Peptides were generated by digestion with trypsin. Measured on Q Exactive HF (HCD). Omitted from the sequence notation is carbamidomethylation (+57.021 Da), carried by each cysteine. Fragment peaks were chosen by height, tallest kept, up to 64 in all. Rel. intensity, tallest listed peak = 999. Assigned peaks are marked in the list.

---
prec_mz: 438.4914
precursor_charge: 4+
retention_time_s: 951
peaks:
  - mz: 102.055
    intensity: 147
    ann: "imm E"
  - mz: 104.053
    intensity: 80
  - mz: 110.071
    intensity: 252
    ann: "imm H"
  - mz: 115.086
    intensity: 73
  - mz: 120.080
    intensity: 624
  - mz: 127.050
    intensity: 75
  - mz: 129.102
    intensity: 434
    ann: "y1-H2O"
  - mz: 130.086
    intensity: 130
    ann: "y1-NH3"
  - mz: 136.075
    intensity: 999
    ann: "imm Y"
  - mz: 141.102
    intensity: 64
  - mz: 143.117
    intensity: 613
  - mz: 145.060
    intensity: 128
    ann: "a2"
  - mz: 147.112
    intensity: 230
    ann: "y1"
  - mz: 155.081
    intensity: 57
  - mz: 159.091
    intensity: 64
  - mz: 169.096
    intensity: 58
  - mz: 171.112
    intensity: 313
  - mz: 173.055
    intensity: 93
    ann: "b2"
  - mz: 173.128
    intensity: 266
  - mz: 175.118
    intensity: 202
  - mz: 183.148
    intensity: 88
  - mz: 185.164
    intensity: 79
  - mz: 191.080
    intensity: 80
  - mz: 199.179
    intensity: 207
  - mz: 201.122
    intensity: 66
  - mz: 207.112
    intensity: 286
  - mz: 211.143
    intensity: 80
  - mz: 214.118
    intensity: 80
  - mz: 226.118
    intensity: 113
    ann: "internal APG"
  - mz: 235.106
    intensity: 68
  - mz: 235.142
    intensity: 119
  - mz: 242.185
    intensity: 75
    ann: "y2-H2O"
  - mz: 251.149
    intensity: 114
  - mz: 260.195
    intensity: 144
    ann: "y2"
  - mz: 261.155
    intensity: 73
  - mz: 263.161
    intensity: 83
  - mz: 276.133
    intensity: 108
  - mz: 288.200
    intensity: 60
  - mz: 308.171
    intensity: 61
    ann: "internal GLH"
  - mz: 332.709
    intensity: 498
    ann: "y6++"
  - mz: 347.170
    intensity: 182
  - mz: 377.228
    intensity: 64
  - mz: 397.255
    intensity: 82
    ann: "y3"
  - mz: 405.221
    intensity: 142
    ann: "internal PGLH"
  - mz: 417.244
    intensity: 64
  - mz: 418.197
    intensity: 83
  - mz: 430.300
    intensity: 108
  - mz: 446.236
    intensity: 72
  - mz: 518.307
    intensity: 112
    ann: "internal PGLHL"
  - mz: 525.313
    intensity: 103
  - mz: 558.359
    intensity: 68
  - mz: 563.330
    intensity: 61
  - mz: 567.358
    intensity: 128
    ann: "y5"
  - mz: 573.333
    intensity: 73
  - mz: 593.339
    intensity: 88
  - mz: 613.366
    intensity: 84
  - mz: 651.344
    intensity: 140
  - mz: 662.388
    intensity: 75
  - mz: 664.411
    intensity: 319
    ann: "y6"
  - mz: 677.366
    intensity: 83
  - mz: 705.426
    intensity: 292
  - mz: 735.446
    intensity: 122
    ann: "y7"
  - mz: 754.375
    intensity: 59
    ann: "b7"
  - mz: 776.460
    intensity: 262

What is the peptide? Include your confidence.
- DGENKPLVYAPGLHLK | 99%
Apparently also in the isolation window: VAFQAVIK, 2+, precursor 438.27. Ions: 171.112 (b2), 430.300 (y4), 446.236 (b4), 558.359 (y5), 705.426 (y6), 776.460 (y7)